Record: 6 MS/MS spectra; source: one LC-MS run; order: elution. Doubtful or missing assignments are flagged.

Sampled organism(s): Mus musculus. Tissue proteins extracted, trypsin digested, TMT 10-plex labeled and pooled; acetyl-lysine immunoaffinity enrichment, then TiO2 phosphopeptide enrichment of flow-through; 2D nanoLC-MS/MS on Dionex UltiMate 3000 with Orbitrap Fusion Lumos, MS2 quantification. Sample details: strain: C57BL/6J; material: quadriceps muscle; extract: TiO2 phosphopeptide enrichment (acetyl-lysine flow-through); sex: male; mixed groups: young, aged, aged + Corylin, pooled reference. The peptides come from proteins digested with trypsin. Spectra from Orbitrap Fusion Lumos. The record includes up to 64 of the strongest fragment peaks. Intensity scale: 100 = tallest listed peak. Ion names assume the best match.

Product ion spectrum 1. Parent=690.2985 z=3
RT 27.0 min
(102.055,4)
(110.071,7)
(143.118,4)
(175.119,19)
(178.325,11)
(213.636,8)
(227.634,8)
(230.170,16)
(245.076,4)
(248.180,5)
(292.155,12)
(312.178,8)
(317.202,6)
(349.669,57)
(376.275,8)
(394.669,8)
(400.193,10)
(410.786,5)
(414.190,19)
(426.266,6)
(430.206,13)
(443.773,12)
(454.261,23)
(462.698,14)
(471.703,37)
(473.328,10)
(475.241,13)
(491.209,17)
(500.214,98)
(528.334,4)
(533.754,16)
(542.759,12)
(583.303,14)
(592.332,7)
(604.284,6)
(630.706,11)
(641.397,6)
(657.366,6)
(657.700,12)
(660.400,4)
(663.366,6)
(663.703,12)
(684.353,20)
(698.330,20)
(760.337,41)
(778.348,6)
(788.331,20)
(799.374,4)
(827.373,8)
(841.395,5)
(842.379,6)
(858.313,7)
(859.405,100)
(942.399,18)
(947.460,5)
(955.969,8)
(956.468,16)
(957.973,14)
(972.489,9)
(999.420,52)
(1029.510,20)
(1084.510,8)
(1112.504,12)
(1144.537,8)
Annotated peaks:
* 175.12 = y1
* 312.18 = y2
* 475.24 = y3
* 604.28 = y4
* 858.31 = y6
* 317.20 = b1
* 454.26 = b2
* 227.63 = b2++
* 583.30 = b3
* 292.16 = b3++
* 698.33 = b4
* 349.67 = b4++
* 827.37 = b5
* 414.19 = b5++
* 942.40 = b6
* 471.70 = b6++
* 999.42 = b7
* 500.21 = b7++
* 1112.50 = b8
* 760.34 = y6-H3PO4
* 859.41 = y7-H3PO4
* 430.21 = y7-H3PO4++
* 972.49 = y8-H3PO4
* 1029.51 = y9-H3PO4
* 1144.54 = y10-H3PO4
* 462.70 = b6-H2O++
* 491.21 = b7-H2O++
* 426.27 = a2
* 799.37 = a5
* 1084.51 = a8
* 245.08 = internal ED
* 102.06 = immonium E
* 110.07 = immonium H
* 230.17 = intact tag
Rank 1: [+229.1629]-SHEDEDGIVSS[+79.9663]EYHR (moderate); or [+229.1629]-SHEDEDGIVS[+79.9663]SEYHR (very weak)

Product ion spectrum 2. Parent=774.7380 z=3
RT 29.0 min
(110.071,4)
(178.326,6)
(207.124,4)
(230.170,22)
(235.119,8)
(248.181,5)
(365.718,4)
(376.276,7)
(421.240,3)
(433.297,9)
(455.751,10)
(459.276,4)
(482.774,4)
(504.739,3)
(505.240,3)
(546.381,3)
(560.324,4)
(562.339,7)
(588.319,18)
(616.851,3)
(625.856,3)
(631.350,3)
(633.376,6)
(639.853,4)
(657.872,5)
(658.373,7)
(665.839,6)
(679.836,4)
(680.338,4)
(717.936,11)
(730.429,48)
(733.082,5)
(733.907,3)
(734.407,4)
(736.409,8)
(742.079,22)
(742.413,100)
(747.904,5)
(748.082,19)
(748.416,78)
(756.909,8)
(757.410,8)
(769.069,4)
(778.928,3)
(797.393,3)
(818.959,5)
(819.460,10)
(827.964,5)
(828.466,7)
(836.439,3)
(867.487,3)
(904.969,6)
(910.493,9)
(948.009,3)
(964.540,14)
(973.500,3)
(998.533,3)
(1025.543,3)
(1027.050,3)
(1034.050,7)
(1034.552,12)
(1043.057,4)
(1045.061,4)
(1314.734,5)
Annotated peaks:
* 376.28 = y1
* 433.30 = y2
* 562.34 = y3
* 633.38 = y4
* 730.43 = y5
* 365.72 = y5++
* 867.49 = y6
* 964.54 = y7
* 482.77 = y7++
* 1314.73 = y11
* 657.87 = y11++
* 459.28 = b3
* 588.32 = b4
* 421.24 = b6++
* 504.74 = b7++
* 679.84 = b11++
* 818.96 = y14-H3PO4++
* 910.49 = b7-H3PO4
* 455.75 = b7-H3PO4++
* 747.90 = b13-H3PO4++
* 560.32 = a4
* 742.08 = p-H3PO4+++
* 769.07 = p-NH3+++
* 110.07 = immonium H
* 230.17 = intact tag
* 505.24 = b7++ isotope
* 658.37 = y11++ isotope
* 680.34 = b11++ isotope
* 819.46 = y14-H3PO4++ isotope
Rank 1: [+229.1629]-TGAEPRS[+79.9663]PGPVPHPAQ[+0.9840]GK[+229.1629] (strong)
Mods: a TMT 6/10/11-plex tag on the N-terminus, phosphorylation on S7, deamidation on Q16 and a TMT 6/10/11-plex tag on K18
Elemental formula: C93[13C]8H163N26[15N]2O32P
Monoisotopic mass: 2321.1935 Da

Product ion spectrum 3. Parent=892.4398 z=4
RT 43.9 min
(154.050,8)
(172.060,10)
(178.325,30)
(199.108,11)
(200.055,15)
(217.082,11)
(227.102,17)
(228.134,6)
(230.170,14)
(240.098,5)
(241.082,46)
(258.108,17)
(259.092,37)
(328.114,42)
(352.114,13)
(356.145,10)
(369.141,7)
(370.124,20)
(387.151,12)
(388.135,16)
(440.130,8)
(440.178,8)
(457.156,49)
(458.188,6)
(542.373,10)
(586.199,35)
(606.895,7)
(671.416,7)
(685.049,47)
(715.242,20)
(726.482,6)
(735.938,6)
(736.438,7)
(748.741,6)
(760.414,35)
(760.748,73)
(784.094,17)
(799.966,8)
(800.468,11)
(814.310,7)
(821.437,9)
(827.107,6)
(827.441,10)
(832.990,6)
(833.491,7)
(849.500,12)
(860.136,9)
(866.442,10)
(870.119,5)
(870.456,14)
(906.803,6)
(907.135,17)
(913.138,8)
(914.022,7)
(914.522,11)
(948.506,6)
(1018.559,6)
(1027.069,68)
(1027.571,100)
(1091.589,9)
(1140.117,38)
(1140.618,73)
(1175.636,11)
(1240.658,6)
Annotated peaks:
* 726.48 = y4
* 542.37 = y5++
* 606.90 = y6++
* 671.42 = y7++
* 735.94 = y8++
* 799.97 = y9++
* 849.50 = y10++
* 914.02 = y11++
* 230.17 = intact tag
* 736.44 = y8++ isotope
* 800.47 = y9++ isotope
* 914.52 = y11++ isotope
Rank 1: [+229.1629]-T[+79.9663]EQVEEEAQEEEEVQEEEK[+229.1629]PRPK[+229.1629] (strong)
Mods: a TMT 6/10/11-plex tag on the N-terminus, phosphorylation on T1, a TMT 6/10/11-plex tag on K19 and a TMT 6/10/11-plex tag on K23
Elemental formula: C139[13C]12H244N34[15N]3O59P
Monoisotopic mass: 3565.7281 Da

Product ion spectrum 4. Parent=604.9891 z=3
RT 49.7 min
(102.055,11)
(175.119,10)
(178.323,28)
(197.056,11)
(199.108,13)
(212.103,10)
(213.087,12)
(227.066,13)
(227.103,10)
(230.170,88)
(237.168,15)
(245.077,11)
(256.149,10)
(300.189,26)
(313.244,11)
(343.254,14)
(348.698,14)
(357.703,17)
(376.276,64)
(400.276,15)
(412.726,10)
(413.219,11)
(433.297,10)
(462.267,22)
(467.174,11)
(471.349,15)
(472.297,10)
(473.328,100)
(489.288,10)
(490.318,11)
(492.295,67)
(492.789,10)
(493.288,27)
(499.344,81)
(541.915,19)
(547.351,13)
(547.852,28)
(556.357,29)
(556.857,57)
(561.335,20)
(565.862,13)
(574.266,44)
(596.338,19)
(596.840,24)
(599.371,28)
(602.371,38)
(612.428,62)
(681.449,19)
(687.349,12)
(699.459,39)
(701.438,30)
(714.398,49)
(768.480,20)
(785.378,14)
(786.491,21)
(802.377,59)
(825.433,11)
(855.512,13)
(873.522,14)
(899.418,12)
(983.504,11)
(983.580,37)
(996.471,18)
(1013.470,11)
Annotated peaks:
* 376.28 = y1
* 473.33 = y2
* 237.17 = y2++
* 343.25 = b1
* 400.28 = b2
* 499.34 = b3
* 612.43 = b4
* 699.46 = b5
* 786.49 = b6
* 873.52 = b7
* 599.37 = y4-H3PO4
* 300.19 = y4-H3PO4++
* 714.40 = y5-H3PO4
* 357.70 = y5-H3PO4++
* 681.45 = b5-H2O
* 768.48 = b6-H2O
* 855.51 = b7-H2O
* 983.58 = b8-H2O
* 471.35 = a3
* 230.17 = intact tag
Rank 1: [+229.1629]-LGVLSSSQN[+0.9840]GS[+79.9663]PK[+229.1629] (strong)
Mods: a TMT 6/10/11-plex tag on the N-terminus, deamidation on N9, phosphorylation on S11 and a TMT 6/10/11-plex tag on K13
Elemental formula: C69[13C]8H132N17[15N]2O28P
Monoisotopic mass: 1811.9436 Da

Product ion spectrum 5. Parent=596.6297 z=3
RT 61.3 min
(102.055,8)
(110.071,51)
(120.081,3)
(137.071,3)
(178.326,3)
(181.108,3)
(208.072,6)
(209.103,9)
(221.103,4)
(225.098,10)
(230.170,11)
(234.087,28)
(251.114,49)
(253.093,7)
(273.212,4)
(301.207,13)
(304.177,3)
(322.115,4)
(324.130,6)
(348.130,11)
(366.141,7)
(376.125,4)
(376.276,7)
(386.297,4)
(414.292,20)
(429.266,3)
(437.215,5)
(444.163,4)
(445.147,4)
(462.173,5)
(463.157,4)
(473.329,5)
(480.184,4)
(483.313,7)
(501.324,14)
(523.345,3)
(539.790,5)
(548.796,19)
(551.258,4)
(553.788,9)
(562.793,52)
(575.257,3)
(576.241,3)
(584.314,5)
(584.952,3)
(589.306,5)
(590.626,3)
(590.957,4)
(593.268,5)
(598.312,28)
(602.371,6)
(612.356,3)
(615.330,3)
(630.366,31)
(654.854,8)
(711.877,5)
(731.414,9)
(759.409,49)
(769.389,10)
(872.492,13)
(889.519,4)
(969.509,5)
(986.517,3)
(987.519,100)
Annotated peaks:
* 301.21 = b1
* 414.29 = b2
* 501.32 = b3
* 630.37 = b4
* 759.41 = b5
* 872.49 = b6
* 987.52 = b7
* 562.79 = b8++
* 598.31 = b9++
* 654.85 = b10++
* 711.88 = b11++
* 769.39 = b12++
* 102.06 = y1-H2O
* 483.31 = b3-H2O
* 612.36 = b4-H2O
* 969.51 = b7-H2O
* 553.79 = b8-H2O++
* 589.31 = b9-H2O++
* 273.21 = a1
* 386.30 = a2
* 473.33 = a3
* 602.37 = a4
* 731.41 = a5
* 590.63 = p-H2O+++
* 590.96 = p-NH3+++
* 181.11 = internal HA-CO
* 209.10 = internal HA
* 225.10 = internal DH-CO
* 253.09 = internal DH
* 324.13 = internal DHA
* 437.22 = internal LDHA
* 110.07 = immonium H
* 230.17 = intact tag
Rank 1: [+229.1629]-AISEELDHALNDMT (very strong)
Mods: a TMT 6/10/11-plex tag on the N-terminus
Elemental formula: C72[13C]4H123N18[15N]O28S
Monoisotopic mass: 1786.8610 Da

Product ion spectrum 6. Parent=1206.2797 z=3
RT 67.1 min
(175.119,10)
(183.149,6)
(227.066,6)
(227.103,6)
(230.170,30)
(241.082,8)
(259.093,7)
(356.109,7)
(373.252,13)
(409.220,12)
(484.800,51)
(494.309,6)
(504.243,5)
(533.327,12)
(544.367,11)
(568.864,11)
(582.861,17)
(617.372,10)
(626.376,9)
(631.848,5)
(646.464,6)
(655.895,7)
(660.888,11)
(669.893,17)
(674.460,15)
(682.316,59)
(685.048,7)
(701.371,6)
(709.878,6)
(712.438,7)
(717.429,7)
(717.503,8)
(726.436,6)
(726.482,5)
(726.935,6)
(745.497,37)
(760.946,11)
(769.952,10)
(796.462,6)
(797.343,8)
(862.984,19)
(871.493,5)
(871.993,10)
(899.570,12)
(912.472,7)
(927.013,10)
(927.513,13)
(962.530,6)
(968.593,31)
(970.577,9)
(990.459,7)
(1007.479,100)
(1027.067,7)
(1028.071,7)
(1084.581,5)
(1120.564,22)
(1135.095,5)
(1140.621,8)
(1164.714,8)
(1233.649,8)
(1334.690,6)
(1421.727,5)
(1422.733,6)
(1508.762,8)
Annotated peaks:
* 175.12 = y1
* 409.22 = y3
* 682.32 = y6
* 797.34 = y7
* 1007.48 = y9
* 504.24 = y9++
* 1120.56 = y10
* 1233.65 = y11
* 1334.69 = y12
* 1421.73 = y13
* 1508.76 = y14
* 674.46 = b2
* 745.50 = b3
* 373.25 = b3++
* 899.57 = b5
* 990.46 = y9-NH3
* 968.59 = b6-H2O
* 484.80 = b6-H2O++
* 533.33 = b7-H2O++
* 1164.71 = b8-H2O
* 582.86 = b8-H2O++
* 626.38 = b9-H2O++
* 669.89 = b10-H2O++
* 726.44 = b11-H2O++
* 769.95 = b12-H3PO4++
* 862.98 = b14-H3PO4++
* 927.01 = b15-H3PO4++
* 962.53 = b16-H3PO4++
* 646.46 = a2
* 717.50 = a3
* 230.17 = intact tag
* 726.94 = b11-H2O++ isotope
* 927.51 = b15-H3PO4++ isotope
* 1422.73 = y13 isotope
Rank 1: [+229.1629]-SK[+229.1629]APGSPVSSLS[+79.9663]ADQASSSTLLPLN[+0.9840]SGEFSR (strong)
Mods: a TMT 6/10/11-plex tag on the N-terminus, a TMT 6/10/11-plex tag on K2, phosphorylation on S12 and deamidation on N25
Elemental formula: C146[13C]8H253N38[15N]2O57P
Monoisotopic mass: 3615.8075 Da